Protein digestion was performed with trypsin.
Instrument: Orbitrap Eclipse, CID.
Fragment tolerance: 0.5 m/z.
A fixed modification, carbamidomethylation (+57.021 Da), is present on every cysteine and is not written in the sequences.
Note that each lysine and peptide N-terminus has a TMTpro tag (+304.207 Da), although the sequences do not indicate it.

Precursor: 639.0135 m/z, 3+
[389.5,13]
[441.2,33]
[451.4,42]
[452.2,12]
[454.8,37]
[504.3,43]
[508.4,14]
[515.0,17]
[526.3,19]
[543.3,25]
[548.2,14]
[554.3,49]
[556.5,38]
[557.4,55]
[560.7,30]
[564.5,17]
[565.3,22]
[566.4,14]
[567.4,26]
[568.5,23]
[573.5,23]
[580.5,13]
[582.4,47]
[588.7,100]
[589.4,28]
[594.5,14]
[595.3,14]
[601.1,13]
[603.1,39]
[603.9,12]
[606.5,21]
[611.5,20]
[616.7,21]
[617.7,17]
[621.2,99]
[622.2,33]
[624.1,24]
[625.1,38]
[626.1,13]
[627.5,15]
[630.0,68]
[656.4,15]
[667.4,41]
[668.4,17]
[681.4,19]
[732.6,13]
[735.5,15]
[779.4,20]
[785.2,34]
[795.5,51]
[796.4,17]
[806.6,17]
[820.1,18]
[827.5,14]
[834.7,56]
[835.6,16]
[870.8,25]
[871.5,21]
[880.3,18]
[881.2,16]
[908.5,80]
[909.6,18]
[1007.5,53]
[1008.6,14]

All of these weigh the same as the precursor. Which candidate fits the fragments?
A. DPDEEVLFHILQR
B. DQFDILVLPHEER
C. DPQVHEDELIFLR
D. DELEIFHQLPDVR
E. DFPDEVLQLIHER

The answer is DFPDEVLQLIHER, option E. b and y ions matched in the spectrum: 2 for A, 4 for B, 5 for C, 4 for D and 14 for E.

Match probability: 99%
Fragment assignments: 908.5 = y7, 1007.5 = b6, 795.5 = y6, 554.3 = y4, 504.3 = y8++ or b6++, 667.4 = y5, 625.1 = b8++, 454.8 = y7++, 441.2 = y3, 567.4 = b2, 779.4 = b4, 681.4 = b9++, 909.6 = y7 isotope, 806.6 = b11++, 668.4 = y5 isotope, 796.4 = y6 isotope, 1008.6 = b6 isotope